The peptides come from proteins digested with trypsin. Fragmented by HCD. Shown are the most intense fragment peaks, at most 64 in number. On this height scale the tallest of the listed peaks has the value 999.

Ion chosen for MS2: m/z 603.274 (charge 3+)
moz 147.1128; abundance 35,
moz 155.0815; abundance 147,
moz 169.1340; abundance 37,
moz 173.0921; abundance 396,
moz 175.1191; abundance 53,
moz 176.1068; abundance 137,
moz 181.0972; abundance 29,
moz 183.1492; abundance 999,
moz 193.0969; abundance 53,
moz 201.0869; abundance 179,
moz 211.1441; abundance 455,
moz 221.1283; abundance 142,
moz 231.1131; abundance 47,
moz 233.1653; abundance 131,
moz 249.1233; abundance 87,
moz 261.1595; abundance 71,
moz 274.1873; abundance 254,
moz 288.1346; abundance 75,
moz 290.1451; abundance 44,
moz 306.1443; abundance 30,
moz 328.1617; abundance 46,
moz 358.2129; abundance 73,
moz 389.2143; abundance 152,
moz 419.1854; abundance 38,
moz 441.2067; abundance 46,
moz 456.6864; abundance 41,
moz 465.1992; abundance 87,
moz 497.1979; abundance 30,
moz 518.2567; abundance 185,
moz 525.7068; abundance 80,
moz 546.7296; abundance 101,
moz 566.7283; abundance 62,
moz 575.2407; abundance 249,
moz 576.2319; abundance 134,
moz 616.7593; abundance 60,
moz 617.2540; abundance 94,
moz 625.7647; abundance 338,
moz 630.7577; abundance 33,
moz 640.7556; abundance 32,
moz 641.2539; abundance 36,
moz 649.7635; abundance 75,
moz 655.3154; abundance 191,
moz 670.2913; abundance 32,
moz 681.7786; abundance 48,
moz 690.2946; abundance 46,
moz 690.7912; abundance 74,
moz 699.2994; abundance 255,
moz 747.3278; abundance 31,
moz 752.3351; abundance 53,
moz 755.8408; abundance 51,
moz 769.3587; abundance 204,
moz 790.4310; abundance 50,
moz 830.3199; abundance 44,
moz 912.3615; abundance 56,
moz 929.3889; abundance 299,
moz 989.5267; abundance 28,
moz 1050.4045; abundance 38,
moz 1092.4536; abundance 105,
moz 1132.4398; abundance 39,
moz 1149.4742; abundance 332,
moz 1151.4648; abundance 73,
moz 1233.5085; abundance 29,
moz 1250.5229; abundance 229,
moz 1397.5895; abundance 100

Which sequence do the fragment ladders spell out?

Converting the precursor at m/z 603.274 (3+) to neutral mass gives 1806.800 Da.

y ladder (C-terminus first), start = water + proton (19.018):
y2 274.1873: +255.1695 = possibly R + V
y3 389.2143: +115.0270 = D
y4 518.2567: +129.0424 = E
y5 655.3154: +137.0587 = H
y6 769.3587: +114.0433 = N
y7 929.3889: +160.0302 = C(+57.02)
y8 1092.4536: +163.0647 = Y
y9 1149.4742: +57.0206 = G
y10 1250.5229: +101.0487 = T
y11 1397.5895: +147.0666 = F
Whole peptide (MH+) minus the last y ion: 410.22 = a gap (residues unknown)

Result: <410.22>FTGYC(+57.02)NHED<255.1695>, incomplete where a mass is shown.

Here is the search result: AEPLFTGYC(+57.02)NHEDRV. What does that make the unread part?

AEPL weighs 410.217, for the gap of 410.22.
RV weighs 255.170, for the gap of 255.1695.
Total: 1806.800 Da calculated, 1806.800 Da from the precursor.

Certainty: almost certain, 99%
Peak identities: y2 (274.1873) | y3 (389.2143) | y4 (518.2567) | y5 (655.3154) | y5²⁺ (328.1617) | y6 (769.3587) | y7 (929.3889) | y7²⁺ (465.1992) | y8 (1092.4536) | y8²⁺ (546.7296) | y9 (1149.4742) | y9²⁺ (575.2407) | y10 (1250.5229) | y10²⁺ (625.7647) | y11 (1397.5895) | y11²⁺ (699.2994) | y12²⁺ (755.8408) | b2 (201.0869) | y6-NH3 (752.3351) | y7-NH3 (912.3615) | y7-NH3²⁺ (456.6864) | y9-NH3 (1132.4398) | y9-NH3²⁺ (566.7283) | y10-H2O²⁺ (616.7593) | y10-NH3²⁺ (617.2540) | y11-H2O²⁺ (690.2946) | y11-NH3²⁺ (690.7912) | y12-NH3²⁺ (747.3278) | a2 (173.0921) | internal PL-CO (183.1492) | internal PL (211.1441) | internal FT-CO (221.1283) | internal FT-H2O (231.1131) | internal LF-CO (233.1653) | internal FT (249.1233) | internal LF (261.1595) | internal FTG-H2O (288.1346) | internal FTG (306.1443) | internal PLF (358.2129)